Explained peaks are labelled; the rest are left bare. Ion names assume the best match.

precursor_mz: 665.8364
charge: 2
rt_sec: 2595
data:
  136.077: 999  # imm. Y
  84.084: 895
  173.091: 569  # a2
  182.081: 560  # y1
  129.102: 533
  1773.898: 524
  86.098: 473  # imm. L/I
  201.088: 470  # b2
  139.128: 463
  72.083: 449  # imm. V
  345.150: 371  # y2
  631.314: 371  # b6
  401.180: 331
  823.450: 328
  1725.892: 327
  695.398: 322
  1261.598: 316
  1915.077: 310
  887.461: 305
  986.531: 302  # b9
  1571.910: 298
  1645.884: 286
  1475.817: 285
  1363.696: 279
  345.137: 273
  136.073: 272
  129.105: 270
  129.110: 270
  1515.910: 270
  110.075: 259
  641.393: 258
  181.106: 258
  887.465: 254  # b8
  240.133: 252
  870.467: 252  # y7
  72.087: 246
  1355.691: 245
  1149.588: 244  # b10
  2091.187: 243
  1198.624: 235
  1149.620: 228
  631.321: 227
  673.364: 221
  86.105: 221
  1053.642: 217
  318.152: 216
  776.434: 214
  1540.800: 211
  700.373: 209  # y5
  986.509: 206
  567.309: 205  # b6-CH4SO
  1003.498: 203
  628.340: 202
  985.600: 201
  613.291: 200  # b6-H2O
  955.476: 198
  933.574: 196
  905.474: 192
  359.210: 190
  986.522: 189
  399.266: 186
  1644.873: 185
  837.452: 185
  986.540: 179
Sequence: AELM[Oxidation]GLKQVYY (high)
Mods: oxidation on M4
Chemical formula: C61H95N13O18S
Precursor error: -4.2 ppm
Explained intensity: 31%
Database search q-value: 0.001
Protein match: Nurim (NRM, Q8IXM6)
Residues: 162-172

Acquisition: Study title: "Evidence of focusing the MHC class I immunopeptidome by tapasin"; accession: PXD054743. The sample was obtained from Homo sapiens. Conditions of this sample: strain: LCL 721.220; material: B-lymphoblast cell line; genotype: HLA-B*44:02 with tapasin; extract: MHC class I immunoaffinity purified peptides, acid eluted; fraction: 2. These are peptides measured without any protease digest. Spectrometer: TripleTOF 5600.